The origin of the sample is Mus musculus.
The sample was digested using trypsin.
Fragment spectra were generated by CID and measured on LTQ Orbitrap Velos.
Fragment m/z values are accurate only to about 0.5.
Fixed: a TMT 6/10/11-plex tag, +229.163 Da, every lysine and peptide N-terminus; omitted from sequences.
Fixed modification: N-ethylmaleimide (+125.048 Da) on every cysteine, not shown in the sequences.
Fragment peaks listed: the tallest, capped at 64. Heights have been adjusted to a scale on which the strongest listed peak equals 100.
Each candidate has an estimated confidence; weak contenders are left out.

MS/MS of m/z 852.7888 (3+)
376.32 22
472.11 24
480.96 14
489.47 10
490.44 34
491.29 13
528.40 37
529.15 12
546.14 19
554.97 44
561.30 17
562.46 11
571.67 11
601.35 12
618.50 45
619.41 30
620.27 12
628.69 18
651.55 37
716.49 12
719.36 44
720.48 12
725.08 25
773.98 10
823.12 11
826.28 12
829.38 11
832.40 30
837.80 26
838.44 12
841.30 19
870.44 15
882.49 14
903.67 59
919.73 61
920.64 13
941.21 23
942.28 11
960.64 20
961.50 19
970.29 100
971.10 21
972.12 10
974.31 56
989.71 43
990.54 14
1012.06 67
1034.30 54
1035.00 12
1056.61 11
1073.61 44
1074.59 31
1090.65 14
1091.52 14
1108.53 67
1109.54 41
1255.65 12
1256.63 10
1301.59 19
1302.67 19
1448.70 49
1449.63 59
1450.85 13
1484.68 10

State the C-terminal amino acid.
Residue: lysine (K).

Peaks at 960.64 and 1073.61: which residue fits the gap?
Between the peaks lies a gap of 112.97, matching leucine or isoleucine (L/I), for which the residue mass is 113.08.

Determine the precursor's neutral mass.
Neutral mass = 3 × (m/z − 1.00728) = 2555.345 Da.

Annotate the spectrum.
y1+	376.32
y2+	490.44
y3+	561.30
y4+	618.50
y5+	719.36
y6+	882.49
y8+	1108.53
y8++	554.97
y9+	1255.65
y9++	628.69
b7+	960.64
b8+	1073.61
b9+	1301.59
b9++	651.55
b10+	1448.70
b10++	725.08
b12++	837.80
b13++	919.73
b14++	970.29
b16++	1034.30
y4-NH3+	601.35
b8-NH3+	1056.61
b15-H2O++	989.71
y2+ isotope	491.29
y5+ isotope	720.48
b8+ isotope	1074.59
y8+ isotope	1109.54
y9+ isotope	1256.63
b9+ isotope	1302.67

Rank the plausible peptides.
ITQSSLTICFPEYTGANK
P(correct): 99%
Other contenders: none in contention

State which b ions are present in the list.
b7, b8, b9, b10, b12, b13, b14 and b16.

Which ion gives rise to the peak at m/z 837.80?
The peak at m/z 837.80 comes from b12++, that is, the first 12 residues (ITQSSLTICFPE), charge 2+.

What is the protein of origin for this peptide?
Guanine nucleotide-binding protein G(i) subunit alpha-2 (Gnai2, P08752), residues 279 to 296.